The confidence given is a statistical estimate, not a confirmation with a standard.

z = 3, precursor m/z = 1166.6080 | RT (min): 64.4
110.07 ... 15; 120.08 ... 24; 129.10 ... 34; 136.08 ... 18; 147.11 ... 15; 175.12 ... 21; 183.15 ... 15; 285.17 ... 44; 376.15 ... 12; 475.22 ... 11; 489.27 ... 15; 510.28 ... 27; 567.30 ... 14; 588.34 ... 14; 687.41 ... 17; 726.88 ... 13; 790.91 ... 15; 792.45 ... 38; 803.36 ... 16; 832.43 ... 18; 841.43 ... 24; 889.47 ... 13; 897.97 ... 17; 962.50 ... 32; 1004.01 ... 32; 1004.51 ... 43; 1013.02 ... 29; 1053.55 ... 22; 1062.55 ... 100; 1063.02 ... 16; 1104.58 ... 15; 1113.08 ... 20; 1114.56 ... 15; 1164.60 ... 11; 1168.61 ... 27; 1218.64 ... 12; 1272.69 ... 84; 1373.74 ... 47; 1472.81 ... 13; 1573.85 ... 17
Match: RQPQGPKPGFMVEGATLETVTPIPYDVVNDLK at M+1 [90%]
Mods: none | Chemical formula: C157H250N40O48S | Neutral mass: 3496.802 Da (M+1 peak) | Stretches of unproven order: R1-Q2, P3-Q4, P6-K7, P8-E13, G14-A15, P22-I23, P24-D26, N29-L31
Labelled peaks: 1062.55 = y9, 1272.69 = y11, 1373.74 = y12, 285.17 = b2, 1004.51 = b19-NH3 2+, 792.45 = b7, 129.10 = y1-H2O, 962.50 = b18 2+, 1004.01 = b19-H2O 2+, 1013.02 = b19 2+, 510.28 = b4, 841.43 = b16 2+, 120.08 = immonium F, 1053.55 = b20-H2O 2+, 1113.08 = b21 2+, 136.08 = immonium Y, 832.43 = b16-H2O 2+, 687.41 = y6, 897.97 = b17 2+, 1573.85 = y14, 489.27 = y4, 790.91 = b15 2+, 147.11 = y1, 567.30 = b5, 588.34 = y5, 1472.81 = y13, 726.88 = b13 2+, 889.47 = b17-NH3 2+, 376.15 = int PYD, 475.22 = int PYDV

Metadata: Digestion enzyme: trypsin. Note that fragmentation was by HCD.